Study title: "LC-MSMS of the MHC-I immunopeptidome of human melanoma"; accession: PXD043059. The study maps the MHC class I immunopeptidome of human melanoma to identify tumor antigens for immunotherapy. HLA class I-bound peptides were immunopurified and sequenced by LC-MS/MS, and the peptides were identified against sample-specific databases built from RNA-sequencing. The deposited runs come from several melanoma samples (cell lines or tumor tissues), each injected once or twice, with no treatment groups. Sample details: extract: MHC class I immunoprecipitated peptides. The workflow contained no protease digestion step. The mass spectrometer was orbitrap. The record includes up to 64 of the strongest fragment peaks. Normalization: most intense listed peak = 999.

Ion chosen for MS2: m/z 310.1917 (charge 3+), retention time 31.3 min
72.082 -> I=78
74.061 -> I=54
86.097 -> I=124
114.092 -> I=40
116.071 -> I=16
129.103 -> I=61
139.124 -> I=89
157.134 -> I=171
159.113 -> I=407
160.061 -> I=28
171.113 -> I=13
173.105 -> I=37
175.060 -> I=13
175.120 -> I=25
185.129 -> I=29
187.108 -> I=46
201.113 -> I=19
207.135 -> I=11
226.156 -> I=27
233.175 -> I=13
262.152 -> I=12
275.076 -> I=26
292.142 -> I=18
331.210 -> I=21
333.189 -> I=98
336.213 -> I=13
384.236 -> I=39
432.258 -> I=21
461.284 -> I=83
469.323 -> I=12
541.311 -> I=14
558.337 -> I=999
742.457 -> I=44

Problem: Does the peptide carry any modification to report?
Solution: Modifications to report: none.

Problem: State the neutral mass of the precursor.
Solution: 927.553 Da [(m/z − 1.00728) × 3].

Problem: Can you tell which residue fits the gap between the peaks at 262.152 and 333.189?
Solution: The peaks are 71.037 apart, matching alanine (A) with residue mass 71.037.

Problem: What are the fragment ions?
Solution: 175.120 (y1) | 262.152 (y2) | 333.189 (y3) | 461.284 (y4) | 558.337 (y5) | 336.213 (y6++) | 742.457 (y7) | 187.108 (b2) | 541.311 (y5-NH3) | 159.113 (a2) | 157.134 (int(AI-CO)) | 171.113 (int(VA)) | 185.129 (int(AI)) | 226.156 (int(PK)) | 72.082 (immonium V) | 86.097 (immonium L/I)

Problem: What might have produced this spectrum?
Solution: SVAIPKASR (confidence 99%)

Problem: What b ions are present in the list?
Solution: b2.